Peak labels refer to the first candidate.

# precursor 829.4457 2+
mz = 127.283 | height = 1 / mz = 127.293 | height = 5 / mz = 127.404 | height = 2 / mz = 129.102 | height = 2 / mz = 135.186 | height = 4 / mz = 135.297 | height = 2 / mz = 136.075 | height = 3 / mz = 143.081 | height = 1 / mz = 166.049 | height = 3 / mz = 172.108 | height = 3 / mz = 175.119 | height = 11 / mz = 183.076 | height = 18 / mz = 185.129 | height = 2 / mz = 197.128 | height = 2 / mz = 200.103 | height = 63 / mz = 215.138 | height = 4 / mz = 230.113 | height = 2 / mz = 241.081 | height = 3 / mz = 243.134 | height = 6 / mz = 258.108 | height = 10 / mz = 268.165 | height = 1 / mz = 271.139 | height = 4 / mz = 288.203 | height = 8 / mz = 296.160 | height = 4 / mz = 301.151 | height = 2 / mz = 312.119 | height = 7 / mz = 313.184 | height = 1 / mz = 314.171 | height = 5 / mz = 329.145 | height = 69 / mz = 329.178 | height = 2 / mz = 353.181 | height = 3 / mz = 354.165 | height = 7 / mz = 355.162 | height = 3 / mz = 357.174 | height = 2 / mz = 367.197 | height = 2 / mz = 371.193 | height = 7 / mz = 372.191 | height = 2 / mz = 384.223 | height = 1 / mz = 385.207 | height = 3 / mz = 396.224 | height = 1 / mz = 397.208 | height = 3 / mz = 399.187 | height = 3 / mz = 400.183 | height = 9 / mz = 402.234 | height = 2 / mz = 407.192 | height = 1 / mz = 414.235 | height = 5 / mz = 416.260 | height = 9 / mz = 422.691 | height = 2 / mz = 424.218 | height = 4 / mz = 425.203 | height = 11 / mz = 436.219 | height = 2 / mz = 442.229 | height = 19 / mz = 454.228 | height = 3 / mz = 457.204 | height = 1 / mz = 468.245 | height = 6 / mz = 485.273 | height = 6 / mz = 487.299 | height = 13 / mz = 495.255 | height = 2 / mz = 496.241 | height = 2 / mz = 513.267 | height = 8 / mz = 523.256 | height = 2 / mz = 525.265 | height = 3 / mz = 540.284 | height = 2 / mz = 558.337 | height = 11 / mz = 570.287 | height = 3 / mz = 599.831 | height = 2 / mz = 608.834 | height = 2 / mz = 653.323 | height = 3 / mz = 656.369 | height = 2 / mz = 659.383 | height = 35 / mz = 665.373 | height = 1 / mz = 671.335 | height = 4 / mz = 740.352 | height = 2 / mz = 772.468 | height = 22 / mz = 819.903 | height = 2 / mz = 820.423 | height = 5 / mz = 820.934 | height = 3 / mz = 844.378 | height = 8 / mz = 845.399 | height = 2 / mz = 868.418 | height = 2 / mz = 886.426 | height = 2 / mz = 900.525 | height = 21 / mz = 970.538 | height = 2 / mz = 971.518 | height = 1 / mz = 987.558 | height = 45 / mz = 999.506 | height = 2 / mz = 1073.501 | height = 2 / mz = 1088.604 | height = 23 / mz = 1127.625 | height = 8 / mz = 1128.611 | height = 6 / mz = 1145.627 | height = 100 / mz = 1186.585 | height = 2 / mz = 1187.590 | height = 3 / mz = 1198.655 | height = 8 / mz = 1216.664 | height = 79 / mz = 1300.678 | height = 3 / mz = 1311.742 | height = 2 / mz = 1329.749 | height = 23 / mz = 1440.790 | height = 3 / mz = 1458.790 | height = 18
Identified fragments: 175.119 is y1 | 288.203 is y2 | 416.260 is y3 | 487.299 is y4 | 558.337 is y5 | 659.383 is y6 | 772.468 is y7 | 900.525 is y8 | 987.558 is y9 | 1088.604 is y10 | 1145.627 is y11 | 1216.664 is y12 | 608.834 is y12^2 | 1329.749 is y13 | 665.373 is y13^2 | 1458.790 is y14 | 200.103 is b2 | 329.145 is b3 | 442.229 is b4 | 513.267 is b5 | 570.287 is b6 | 671.335 is b7 | 886.426 is b9 | 999.506 is b10 | 970.538 is y9-17 | 485.273 is y9-18^2 | 1127.625 is y11-18 | 1198.655 is y12-18 | 599.831 is y12-18^2 | 1311.742 is y13-18 | 656.369 is y13-18^2 | 1440.790 is y14-18 | 183.076 is b2-17 | 312.119 is b3-17 | 424.218 is b4-18 | 425.203 is b4-17 | 495.255 is b5-18 | 496.241 is b5-17 | 653.323 is b7-18 | 740.352 is b8-18 | 868.418 is b9-18 | 172.108 is a2 | 301.151 is a3 | 414.235 is a4 | 971.518 is a10 | 820.934 is precursor-17^2 | 143.081 is AA internal | 185.129 is LA internal | 197.128 is IT-18 internal | 215.138 is IT internal | 230.113 is AGT internal | 243.134 is EL internal | 258.108 is QE internal | 271.139 is AAQ internal | 296.160 is ELA-18 internal | 313.184 is AQL internal | 314.171 is ELA internal | 353.181 is QEL-18 internal | 371.193 is QEL internal | 384.223 is AAQL internal
Best hit: AQELAGTSQITAAQLR 99%
Mods: none
Molecular formula: C69H120N22O25
Monoisotopic mass: 1656.8795 Da
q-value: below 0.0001
Protein match: Amino acid/amide ABC transporter substrate-binding protein, HAAT family (Pden_0052, A1AY25)
Position in protein: 326-341
Taxon: Paracoccus denitrificans

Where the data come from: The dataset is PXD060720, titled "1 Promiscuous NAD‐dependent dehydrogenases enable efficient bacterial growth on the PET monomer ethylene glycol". Sample organism: Paracoccus denitrificans SD1. Recorded for this sample: material: cells. Proteolysis: trypsin. Precursors were fragmented using HCD; instrument: Orbitrap Exploris 480.